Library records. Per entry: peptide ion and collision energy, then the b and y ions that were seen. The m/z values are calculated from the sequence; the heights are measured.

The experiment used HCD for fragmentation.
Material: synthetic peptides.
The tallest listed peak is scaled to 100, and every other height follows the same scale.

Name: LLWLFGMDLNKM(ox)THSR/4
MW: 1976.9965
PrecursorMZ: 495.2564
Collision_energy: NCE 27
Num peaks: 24
175.119 2 y1
227.175 22 b2
262.151 2 y2
373.185 2 y9^3+
399.210 2 y3
413.255 5 b3
435.873 5 y11^3+
445.219 2 y7^2+
484.896 22 y12^3+
500.258 1 y4
501.761 5 y8^2+
522.590 8 y13^3+
559.275 8 y9^2+
584.617 15 y14^3+
622.311 4 y15^3+
624.795 5 y10^2+
647.293 3 y5
653.306 47 y11^2+
726.840 100 y12^2+
775.388 1 y6
783.382 35 y13^2+
876.421 3 y14^2+
889.431 1 y7
1002.515 1 y8

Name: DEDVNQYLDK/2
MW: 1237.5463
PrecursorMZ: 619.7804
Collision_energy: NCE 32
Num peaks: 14
147.113 27 y1
245.077 71 b2
262.140 63 y2
360.104 100 b3
375.224 38 y3
459.172 9 b4
538.287 37 y4
573.215 4 b5
666.346 13 y5
701.274 2 b6
780.389 66 y6
864.337 2 b7
879.457 24 y7
994.484 57 y8

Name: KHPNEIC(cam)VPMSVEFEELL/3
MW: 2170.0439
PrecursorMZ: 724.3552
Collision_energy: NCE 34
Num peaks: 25
132.102 100 y1
245.186 65 y2
266.161 23 b2
303.653 3 b5^2+
360.195 7 b6^2+
363.214 3 b3
374.229 3 y3
440.211 31 b7^2+
477.257 3 b4
489.745 22 b8^2+
503.271 2 y4
603.792 10 b10^2+
606.299 12 b5
647.308 16 b11^2+
696.842 17 b12^2+
719.383 17 b6
761.363 55 b13^2+
834.897 17 b14^2+
879.414 17 b7
899.419 18 b15^2+
963.940 11 b16^2+
978.483 48 b8
1193.576 3 y10
1206.576 4 b10
1293.608 2 b11

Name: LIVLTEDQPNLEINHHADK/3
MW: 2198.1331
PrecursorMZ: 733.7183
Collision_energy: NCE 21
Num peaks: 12
227.175 28 b2
326.244 17 b3
361.172 2 y6^2+
439.328 6 b4
540.376 2 b5
644.326 6 y11^2+
708.355 3 y12^2+
765.868 10 y13^2+
830.390 16 y14^2+
880.914 73 y15^2+
937.456 62 y16^2+
986.990 100 y17^2+

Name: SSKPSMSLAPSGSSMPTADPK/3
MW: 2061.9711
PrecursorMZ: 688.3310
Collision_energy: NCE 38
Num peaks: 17
147.113 18 y1
244.166 100 y2
359.193 6 y3
430.230 4 y4
531.277 5 y5
587.774 3 y12^2+
618.292 4 b6
628.330 42 y6
705.324 16 b7
759.371 10 y7
818.408 6 b8
846.403 6 y8
889.445 7 b9
933.435 3 y9
990.456 8 y10
1077.488 10 y11
1174.541 4 y12

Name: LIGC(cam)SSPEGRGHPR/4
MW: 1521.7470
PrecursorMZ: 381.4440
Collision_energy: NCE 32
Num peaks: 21
136.589 1 y2^2+
175.119 8 y1
227.175 10 b2
272.172 12 y2
284.197 4 b3
302.495 16 y8^3+
331.506 1 y9^3+
340.191 35 y6^2+
404.712 22 y7^2+
409.231 2 y3
413.860 1 y11^3+
444.228 8 b4
453.239 100 y8^2+
466.252 7 y4
496.755 24 y9^2+
531.260 8 b5
540.271 77 y10^2+
618.292 1 b6
620.286 5 y11^2+
648.797 18 y12^2+
679.375 1 y6

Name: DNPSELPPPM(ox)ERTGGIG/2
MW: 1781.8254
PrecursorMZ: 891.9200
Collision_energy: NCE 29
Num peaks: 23
189.123 3 y2
230.077 10 b2
246.145 1 y3
327.130 5 b3
414.162 4 b4
467.227 2 y9^2+
515.753 8 y10^2+
543.205 14 b5
560.315 4 y6
564.279 47 y11^2+
620.821 2 y12^2+
656.289 15 b6
689.358 2 y7
777.385 6 y15^2+
797.862 4 b15^2+
834.406 4 y16^2+
836.393 3 y8
854.404 4 b16^2+
933.446 7 y9
1030.499 14 y10
1127.551 100 y11
1240.635 9 y12
1369.678 2 y13

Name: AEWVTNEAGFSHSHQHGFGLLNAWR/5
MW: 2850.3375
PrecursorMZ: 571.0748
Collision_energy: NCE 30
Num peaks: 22
175.119 26 y1
201.087 42 b2
216.621 3 y3^2+
361.198 35 y2
387.166 38 b3
432.235 51 y3
486.235 5 b4
546.278 100 y4
582.957 5 y15^3+
585.812 5 y10^2+
587.282 5 b5
650.987 28 y17^3+
659.362 16 y5
674.666 30 y18^3+
717.680 6 y19^3+
761.887 11 y13^2+
789.377 20 y21^3+
829.468 19 y7
873.932 14 y15^2+
975.977 12 y17^2+
1011.496 14 y18^2+
1033.558 16 y9

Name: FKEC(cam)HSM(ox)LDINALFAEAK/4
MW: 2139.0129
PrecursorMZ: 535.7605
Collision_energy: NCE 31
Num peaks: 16
147.113 23 y1
218.150 28 y2
276.171 7 b2
283.153 10 y5^2+
347.193 10 y3
418.230 35 y4
468.689 2 b7^2+
525.231 2 b8^2+
565.298 100 y5
582.744 60 b9^2+
639.286 26 b10^2+
678.382 19 y6
696.308 42 b11^2+
731.826 36 b12^2+
749.419 6 y7
1164.481 3 b9

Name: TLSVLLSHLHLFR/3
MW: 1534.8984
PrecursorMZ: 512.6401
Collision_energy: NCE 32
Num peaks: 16
175.119 20 y1
215.139 35 b2
322.187 5 y2
411.740 13 y6^2+
435.271 11 y3
455.256 27 y7^2+
511.798 35 y8^2+
568.340 55 y9^2+
572.330 35 y4
617.875 14 y10^2+
661.391 100 y11^2+
685.414 26 y5
822.473 14 y6
909.505 42 y7
1022.589 21 y8
1135.673 6 y9

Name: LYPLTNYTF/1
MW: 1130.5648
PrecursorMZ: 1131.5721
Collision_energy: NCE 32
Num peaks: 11
166.086 5 y1
267.134 35 y2
277.155 100 b2
374.207 58 b3
487.292 7 b4
588.339 8 b5
702.382 16 b6
758.372 3 y6
855.425 84 y7
865.445 8 b7
1018.488 9 y8

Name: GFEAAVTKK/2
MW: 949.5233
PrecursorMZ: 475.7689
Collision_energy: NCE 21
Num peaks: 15
147.113 17 y1
205.097 65 b2
275.208 4 y2
334.140 30 b3
373.724 43 y7^2+
376.255 14 y3
405.177 10 b4
447.258 16 y8^2+
475.324 23 y4
546.361 41 y5
575.282 11 b6
617.398 86 y6
676.330 9 b7
746.441 100 y7
804.425 4 b8

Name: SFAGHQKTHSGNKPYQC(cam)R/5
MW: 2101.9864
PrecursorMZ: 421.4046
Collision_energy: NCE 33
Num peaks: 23
175.119 7 y1
235.108 11 b2
335.150 11 y2
362.166 40 y5^2+
363.166 3 b4
416.196 12 y10^3+
426.213 6 y6^2+
449.879 5 y11^3+
463.208 37 y3
483.235 6 y7^2+
492.577 5 y12^3+
511.745 9 y8^2+
555.261 30 y9^2+
580.950 10 y14^3+
599.957 9 y15^3+
623.791 13 y10^2+
626.271 47 y4
628.284 5 b6
674.315 7 y11^2+
723.324 100 y5
802.392 5 y13^2+
1022.484 4 y8
1109.516 5 y9

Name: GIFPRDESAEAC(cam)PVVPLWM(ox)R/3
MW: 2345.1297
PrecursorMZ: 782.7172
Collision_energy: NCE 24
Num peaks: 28
171.113 3 b2
175.119 2 y1
318.181 4 b3
322.154 2 y2
359.689 19 y5^2+
409.223 5 y6^2+
451.722 2 b8^2+
487.241 2 b9^2+
507.284 42 y8^2+
551.762 14 b10^2+
587.280 31 b11^2+
667.296 16 b12^2+
715.822 6 b13^2+
718.370 100 y5
765.356 19 b14^2+
766.373 4 y13^2+
814.891 6 b15^2+
815.405 4 b7
817.439 25 y6
902.437 4 b8
916.507 8 y7
973.474 8 b9
1013.560 83 y8
1088.519 2 y18^2+
1102.516 16 b10
1173.553 39 b11
1333.584 36 b12
1628.774 2 b15